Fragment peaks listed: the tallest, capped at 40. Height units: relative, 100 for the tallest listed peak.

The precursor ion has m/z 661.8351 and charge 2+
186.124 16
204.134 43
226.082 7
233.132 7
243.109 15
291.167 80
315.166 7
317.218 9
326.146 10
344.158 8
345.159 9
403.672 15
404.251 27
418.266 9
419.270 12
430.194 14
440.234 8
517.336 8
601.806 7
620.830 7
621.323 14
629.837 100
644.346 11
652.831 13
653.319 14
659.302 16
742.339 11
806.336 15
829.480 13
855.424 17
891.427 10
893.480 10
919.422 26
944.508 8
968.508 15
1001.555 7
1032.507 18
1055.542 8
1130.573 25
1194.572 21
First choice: KGEDTQM(+15.99)IISGK
How sure: firm
Chemical formula: C54H95N15O21S; Intensity explained: 80%; Backbone bonds with an ion: 9 of 11; Protein's organism: Chlorobaculum tepidum; Residues the ladder does not order: T5-Q6, G11-K12
Annotation:
186.124 16 b2
204.134 43 y2
226.082 7 n/a
233.132 7 n/a
243.109 15 n/a
291.167 80 y3
315.166 7 b3
317.218 9 n/a
326.146 10 n/a
344.158 8 n/a
345.159 9 n/a
403.672 15 b7^2
404.251 27 y4
418.266 9 n/a
419.270 12 n/a
430.194 14 b4
440.234 8 n/a
517.336 8 y5
601.806 7 n/a
620.830 7 n/a
621.323 14 n/a
629.837 100 parent-64^2
644.346 11 n/a
652.831 13 parent-18^2
653.319 14 parent-17^2
659.302 16 b6
742.339 11 b7-64
806.336 15 b7
829.480 13 y8-64
855.424 17 b8-64
891.427 10 a8
893.480 10 y8
919.422 26 b8
944.508 8 y9-64
968.508 15 b9-64
1001.555 7 n/a
1032.507 18 b9
1055.542 8 b10-64
1130.573 25 y11-64
1194.572 21 y11

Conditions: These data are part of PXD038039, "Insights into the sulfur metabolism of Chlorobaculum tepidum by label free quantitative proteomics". Derived from Chlorobaculum tepidum TLS. Conditions of this sample: material: whole cell lysate; time: 20 hours post incubation. Digest: trypsin. Fragmentation mode: HCD.